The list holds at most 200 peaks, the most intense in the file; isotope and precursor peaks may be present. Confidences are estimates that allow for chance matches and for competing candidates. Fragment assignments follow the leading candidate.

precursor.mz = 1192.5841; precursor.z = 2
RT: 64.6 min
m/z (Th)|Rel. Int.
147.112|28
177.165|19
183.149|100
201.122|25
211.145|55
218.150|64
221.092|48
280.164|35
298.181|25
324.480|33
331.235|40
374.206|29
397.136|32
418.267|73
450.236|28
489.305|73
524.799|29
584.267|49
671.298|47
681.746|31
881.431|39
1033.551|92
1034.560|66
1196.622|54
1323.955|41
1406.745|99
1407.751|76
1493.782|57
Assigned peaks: 147.112 -> y1 +K, 218.150 -> y2 +A, 331.235 -> y3 +I, 418.267 -> y4 +S, 489.305 -> y5 +A, 1033.551 -> y10, 1196.622 -> y11 +Y, 1406.745 -> y13 +PL, 1493.782 -> y14 +S, 221.092 -> b2 +GY, 201.122 -> y2-NH3, 183.149 -> int(PL-CO), 211.145 -> int(PL), 374.206 -> int(PLY), 584.267 -> int(PLGSND), 1034.560 -> y10 isotope, 1407.751 -> y13 isotope
Plausible peptides:
* GYSPLGSNDSPLYSNETIASIAK: very likely, 90%
Theoretical neutral mass: 2383.1543 Da
Precursor error: -0.3 ppm
Cleavages seen: 10 of 22
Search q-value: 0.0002
Species: Madurella mycetomatis
Measured neutral mass: 2383.154 Da
Residues whose order the peaks leave open: G1-Y2, S3-D9, P11-L12, S14-I18

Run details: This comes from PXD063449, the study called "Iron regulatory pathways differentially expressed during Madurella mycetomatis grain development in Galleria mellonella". The sample originates from Madurella mycetomatis. Sample details: strain: MM55; material: mycelia; treatment: iron limitation; time: 7 days; medium: iron-deplete yeast nitrogen base with glucose and glutamine, pH 6.5; extract: SDS lysate, FASP tryptic digest. Proteins were proteolysed with trypsin. Spectra were acquired by HCD fragmentation; the instrument was Q Exactive.